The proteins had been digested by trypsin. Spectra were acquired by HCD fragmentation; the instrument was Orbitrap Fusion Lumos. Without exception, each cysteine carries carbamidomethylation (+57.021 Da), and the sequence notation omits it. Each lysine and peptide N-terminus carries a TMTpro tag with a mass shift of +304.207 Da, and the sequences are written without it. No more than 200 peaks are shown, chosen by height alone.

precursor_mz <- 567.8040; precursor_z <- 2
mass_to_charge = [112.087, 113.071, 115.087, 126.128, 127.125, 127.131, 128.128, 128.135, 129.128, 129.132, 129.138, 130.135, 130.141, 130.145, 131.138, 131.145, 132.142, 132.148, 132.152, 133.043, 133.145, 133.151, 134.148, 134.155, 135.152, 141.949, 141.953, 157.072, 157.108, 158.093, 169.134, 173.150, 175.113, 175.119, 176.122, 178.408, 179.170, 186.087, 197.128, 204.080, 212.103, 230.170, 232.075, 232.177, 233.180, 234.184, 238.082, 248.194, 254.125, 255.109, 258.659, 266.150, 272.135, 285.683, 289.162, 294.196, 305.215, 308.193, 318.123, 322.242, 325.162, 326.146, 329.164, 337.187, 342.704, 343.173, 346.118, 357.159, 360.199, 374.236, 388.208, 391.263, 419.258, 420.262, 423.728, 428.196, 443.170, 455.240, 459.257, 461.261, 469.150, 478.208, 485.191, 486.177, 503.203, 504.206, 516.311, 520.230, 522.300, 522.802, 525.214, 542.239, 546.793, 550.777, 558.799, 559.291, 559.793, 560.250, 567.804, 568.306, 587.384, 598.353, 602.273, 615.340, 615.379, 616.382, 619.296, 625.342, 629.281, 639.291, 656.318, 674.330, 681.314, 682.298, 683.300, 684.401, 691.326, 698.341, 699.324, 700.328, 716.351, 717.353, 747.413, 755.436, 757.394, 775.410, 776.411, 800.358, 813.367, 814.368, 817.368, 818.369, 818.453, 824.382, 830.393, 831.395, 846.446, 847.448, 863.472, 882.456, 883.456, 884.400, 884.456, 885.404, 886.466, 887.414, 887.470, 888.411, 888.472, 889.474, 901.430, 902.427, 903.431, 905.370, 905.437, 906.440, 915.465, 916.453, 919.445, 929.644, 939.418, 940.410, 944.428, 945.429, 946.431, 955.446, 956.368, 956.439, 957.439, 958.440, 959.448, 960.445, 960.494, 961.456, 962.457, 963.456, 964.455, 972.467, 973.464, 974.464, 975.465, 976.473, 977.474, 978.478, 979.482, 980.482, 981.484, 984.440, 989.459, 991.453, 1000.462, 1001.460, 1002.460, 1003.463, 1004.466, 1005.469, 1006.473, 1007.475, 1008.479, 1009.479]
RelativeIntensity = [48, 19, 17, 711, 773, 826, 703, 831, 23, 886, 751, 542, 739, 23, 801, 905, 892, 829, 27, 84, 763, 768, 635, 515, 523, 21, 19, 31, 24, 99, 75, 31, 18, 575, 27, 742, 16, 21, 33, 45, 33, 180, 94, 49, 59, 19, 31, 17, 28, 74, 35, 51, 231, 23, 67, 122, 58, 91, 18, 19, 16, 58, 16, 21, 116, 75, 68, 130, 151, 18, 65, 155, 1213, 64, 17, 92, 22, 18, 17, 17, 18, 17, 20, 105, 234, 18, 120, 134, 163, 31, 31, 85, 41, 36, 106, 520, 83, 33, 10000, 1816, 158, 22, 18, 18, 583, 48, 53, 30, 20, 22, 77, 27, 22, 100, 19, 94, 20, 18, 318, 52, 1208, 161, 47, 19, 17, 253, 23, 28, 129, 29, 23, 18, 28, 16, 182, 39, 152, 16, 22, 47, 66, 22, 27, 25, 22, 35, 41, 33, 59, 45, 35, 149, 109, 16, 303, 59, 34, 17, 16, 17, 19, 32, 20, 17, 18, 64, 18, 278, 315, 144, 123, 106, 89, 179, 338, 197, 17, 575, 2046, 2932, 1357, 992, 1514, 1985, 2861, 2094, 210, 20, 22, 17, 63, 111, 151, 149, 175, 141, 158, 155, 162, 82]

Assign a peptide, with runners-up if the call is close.
NPVCANR - 99%

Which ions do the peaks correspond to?
m/z 112.087: imm R-17
m/z 126.128: reporter ion
m/z 127.125: reporter ion
m/z 127.131: reporter ion
m/z 128.128: reporter ion
m/z 128.135: reporter ion
m/z 129.128: reporter ion
m/z 129.132: reporter ion
m/z 129.138: reporter ion
m/z 130.135: reporter ion
m/z 130.141: reporter ion
m/z 130.145: reporter ion
m/z 131.138: reporter ion
m/z 131.145: reporter ion
m/z 132.142: reporter ion
m/z 132.148: reporter ion
m/z 132.152: reporter ion
m/z 133.043: imm C(cam)
m/z 133.145: reporter ion
m/z 133.151: reporter ion
m/z 134.148: reporter ion
m/z 134.155: reporter ion
m/z 135.152: reporter ion
m/z 157.108: y1-18
m/z 158.093: y1-17
m/z 175.119: y1
m/z 176.122: y1 isotope
m/z 272.135: y2-17
m/z 289.162: y2
m/z 305.215: cleaved tag
m/z 343.173: y3-17
m/z 346.118: int(CAN)
m/z 357.159: int(PVC)
m/z 360.199: y3
m/z 391.263: a1
m/z 419.258: b1
m/z 420.262: b1 isotope
m/z 428.196: int(PVCA)
m/z 503.203: y4-17
m/z 504.206: y4-17 isotope
m/z 516.311: b2
m/z 520.230: y4
m/z 542.239: int(PVCAN)
m/z 558.799: parent-18^2
m/z 559.291: parent-17^2
m/z 559.793: parent-17^2 isotope
m/z 567.804: parent^2
m/z 568.306: parent^2 isotope
m/z 587.384: a3
m/z 598.353: b3-17
m/z 602.273: y5-17
m/z 615.379: b3
m/z 616.382: b3 isotope
m/z 619.296: y5
m/z 699.324: y6-17
m/z 700.328: y6-17 isotope
m/z 716.351: y6
m/z 717.353: y6 isotope
m/z 747.413: a4
m/z 757.394: b4-18
m/z 775.410: b4
m/z 776.411: b4 isotope
m/z 818.453: a5
m/z 846.446: b5
m/z 847.448: b5 isotope
m/z 960.494: b6

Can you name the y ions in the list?
y1, y2, y3, y4, y5 and y6.

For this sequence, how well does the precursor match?
Against the calculated m/z of 567.8041, the error is -0.1 ppm.

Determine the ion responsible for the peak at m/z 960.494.
m/z 960.494 represents b6, namely the first 6 residues (NPVCAN), charge 1+.

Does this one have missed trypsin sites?
No.